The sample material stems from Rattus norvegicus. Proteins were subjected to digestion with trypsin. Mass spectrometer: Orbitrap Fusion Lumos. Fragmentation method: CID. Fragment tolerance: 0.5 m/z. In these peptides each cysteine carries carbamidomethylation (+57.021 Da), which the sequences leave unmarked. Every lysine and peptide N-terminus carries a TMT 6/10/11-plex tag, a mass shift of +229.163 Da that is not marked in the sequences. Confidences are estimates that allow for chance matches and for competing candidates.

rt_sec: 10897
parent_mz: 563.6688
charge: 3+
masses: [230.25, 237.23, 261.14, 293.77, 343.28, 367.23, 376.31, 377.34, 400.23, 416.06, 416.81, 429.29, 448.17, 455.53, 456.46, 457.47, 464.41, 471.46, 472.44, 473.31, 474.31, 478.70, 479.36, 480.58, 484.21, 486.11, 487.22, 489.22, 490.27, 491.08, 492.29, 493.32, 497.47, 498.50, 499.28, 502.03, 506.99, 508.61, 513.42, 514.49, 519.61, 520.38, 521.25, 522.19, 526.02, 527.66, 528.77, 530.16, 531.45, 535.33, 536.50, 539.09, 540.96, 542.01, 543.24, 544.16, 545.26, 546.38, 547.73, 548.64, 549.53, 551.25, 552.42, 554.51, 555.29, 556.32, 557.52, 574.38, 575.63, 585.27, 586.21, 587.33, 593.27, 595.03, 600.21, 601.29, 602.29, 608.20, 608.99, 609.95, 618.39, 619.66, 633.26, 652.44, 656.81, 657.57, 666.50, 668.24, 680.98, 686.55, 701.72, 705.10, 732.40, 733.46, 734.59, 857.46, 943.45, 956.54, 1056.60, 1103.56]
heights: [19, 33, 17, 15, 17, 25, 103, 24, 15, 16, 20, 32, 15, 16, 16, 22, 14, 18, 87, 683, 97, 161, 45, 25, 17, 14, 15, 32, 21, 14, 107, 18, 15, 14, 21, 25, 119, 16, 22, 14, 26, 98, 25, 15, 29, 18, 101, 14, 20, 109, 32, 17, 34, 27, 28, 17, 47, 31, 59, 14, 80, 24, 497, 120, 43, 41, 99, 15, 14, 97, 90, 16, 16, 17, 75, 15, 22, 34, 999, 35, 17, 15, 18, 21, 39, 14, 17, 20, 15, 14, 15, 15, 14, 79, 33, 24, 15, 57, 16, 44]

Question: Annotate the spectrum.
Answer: 376.31 [y(1) +K], 473.31 [y(2) +P], 237.23 [y(2)²⁺], 733.46 [y(4) +FI], 367.23 [y(4)²⁺], 416.81 [y(5)²⁺ +V], 857.46 [b(6)], 429.29 [b(6)²⁺], 956.54 [b(7) +V], 478.70 [b(7)²⁺], 1103.56 [b(8) +F], 552.42 [b(8)²⁺], 608.99 [b(9)²⁺ +I], 543.24 [b(8)-H2O²⁺], 545.26 [a(3)], 377.34 [y(1) iso1], 474.31 [y(2) iso1], 734.59 [y(4) iso1]

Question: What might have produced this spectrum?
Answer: DVEINGVFIPK
How sure: almost certain, 98%

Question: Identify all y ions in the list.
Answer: y1, y2, y4 and y5.

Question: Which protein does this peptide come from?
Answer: Cytochrome P450 3A9 (Cyp3a9, P51538), residues 380 to 390 (other genes whose proteins hold it: 3).